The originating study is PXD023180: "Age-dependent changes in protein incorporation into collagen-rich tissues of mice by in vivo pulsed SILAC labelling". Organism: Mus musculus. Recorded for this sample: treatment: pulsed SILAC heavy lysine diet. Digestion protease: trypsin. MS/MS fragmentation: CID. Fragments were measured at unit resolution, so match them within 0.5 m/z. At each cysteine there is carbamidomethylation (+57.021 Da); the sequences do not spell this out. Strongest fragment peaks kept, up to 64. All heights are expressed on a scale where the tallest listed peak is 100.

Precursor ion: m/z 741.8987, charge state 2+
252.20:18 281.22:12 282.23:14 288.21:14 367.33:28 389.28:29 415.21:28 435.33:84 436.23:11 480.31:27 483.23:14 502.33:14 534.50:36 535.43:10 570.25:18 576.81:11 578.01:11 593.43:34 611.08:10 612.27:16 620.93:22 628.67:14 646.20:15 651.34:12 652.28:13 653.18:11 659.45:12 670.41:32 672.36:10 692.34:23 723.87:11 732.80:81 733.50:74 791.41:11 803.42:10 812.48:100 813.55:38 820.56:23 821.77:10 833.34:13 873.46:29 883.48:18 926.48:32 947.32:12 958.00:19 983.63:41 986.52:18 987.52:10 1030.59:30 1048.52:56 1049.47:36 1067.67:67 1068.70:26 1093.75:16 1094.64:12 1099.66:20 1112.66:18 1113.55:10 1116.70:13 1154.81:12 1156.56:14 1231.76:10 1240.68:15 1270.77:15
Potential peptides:
- QNQEYQVLLDVK(+6) (0.99)
Mods: a heavy SILAC label on K12; Theoretical neutral mass: 1481.7821 Da; Precursor error: +0.5 ppm; Explained intensity: 30%; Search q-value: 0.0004; Precursor neutral mass: 1481.783 Da
Interpreted peaks:
252.20 18 y2
281.22 12 ?
282.23 14 ?
288.21 14 ?
367.33 28 y3
389.28 29 ?
415.21 28 ?
435.33 84 ?
436.23 11 ?
480.31 27 y4
483.23 14 b4-NH3
502.33 14 ?
534.50 36 ?
535.43 10 ?
570.25 18 ?
576.81 11 ?
578.01 11 ?
593.43 34 y5
611.08 10 ?
612.27 16 ?
620.93 22 y10++
628.67 14 ?
646.20 15 b5-NH3
651.34 12 ?
652.28 13 ?
653.18 11 ?
659.45 12 ?
670.41 32 ?
672.36 10 ?
692.34 23 ?
723.87 11 ?
732.80 81 precursor-H2O++
733.50 74 ?
791.41 11 b6
803.42 10 ?
812.48 100 ?
813.55 38 ?
820.56 23 y7
821.77 10 ?
833.34 13 ?
873.46 29 b7-NH3
883.48 18 ?
926.48 32 ?
947.32 12 ?
958.00 19 ?
983.63 41 y8
986.52 18 b8-NH3
987.52 10 b8-NH3 isotope
1030.59 30 ?
1048.52 56 ?
1049.47 36 ?
1067.67 67 ?
1068.70 26 ?
1093.75 16 ?
1094.64 12 ?
1099.66 20 b9-NH3
1112.66 18 y9
1113.55 10 y9 isotope
1116.70 13 b9
1154.81 12 ?
1156.56 14 ?
1231.76 10 b10
1240.68 15 y10
1270.77 15 ?